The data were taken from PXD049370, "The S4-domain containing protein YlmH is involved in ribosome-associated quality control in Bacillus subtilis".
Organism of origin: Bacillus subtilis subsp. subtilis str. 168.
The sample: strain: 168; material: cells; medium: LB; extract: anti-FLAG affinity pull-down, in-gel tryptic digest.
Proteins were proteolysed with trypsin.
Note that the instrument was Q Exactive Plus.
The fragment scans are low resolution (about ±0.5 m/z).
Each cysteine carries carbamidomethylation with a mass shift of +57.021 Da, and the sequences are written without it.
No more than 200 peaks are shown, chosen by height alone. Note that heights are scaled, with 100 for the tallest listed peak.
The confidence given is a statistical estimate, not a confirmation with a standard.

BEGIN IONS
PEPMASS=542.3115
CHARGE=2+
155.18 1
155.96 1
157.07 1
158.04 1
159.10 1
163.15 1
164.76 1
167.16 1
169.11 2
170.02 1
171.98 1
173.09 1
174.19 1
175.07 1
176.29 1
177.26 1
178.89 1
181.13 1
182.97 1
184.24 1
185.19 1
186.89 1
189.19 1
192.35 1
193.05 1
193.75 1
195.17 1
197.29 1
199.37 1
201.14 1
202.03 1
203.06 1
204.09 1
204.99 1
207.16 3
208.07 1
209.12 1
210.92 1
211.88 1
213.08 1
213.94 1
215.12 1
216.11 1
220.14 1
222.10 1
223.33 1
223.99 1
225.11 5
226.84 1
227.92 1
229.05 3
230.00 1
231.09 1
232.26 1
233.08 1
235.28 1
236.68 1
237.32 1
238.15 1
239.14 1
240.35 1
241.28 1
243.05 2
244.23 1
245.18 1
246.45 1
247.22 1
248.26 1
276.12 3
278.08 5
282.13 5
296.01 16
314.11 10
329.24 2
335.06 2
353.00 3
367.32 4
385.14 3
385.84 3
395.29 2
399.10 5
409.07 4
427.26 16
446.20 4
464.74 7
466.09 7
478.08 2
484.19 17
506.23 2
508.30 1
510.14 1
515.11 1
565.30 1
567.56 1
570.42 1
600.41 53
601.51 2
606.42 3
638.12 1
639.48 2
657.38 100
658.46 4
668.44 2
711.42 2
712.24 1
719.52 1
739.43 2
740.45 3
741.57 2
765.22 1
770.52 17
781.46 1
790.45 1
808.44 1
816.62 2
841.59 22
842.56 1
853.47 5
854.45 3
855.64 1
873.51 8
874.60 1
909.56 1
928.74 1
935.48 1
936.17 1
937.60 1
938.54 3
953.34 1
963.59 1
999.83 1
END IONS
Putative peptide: (+42.01)-LSALGPGGLTR
Chance of being right: 85%
Molecular formula: C47H82N14O15; Precursor mass error: +0.0 ppm; Explained intensity: 69%; Cleavages seen: 7 of 10; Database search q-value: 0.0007; Observed mass: 1082.608 Da; Order taken from the database: P6-G7, G8-L9, T10-R11
Annotation:
225.11  b2-H2O+
276.12  y2+
296.01  b3-H2O+
314.11  b3+
385.84  y8++
427.26  b4+
446.20  y4+
464.74  y10++
484.19  b5+
600.41  y6+
601.51  y6+ 13C
657.38  y7+
658.46  y7+ 13C
770.52  y8+
841.59  y9+
842.56  y9+ 13C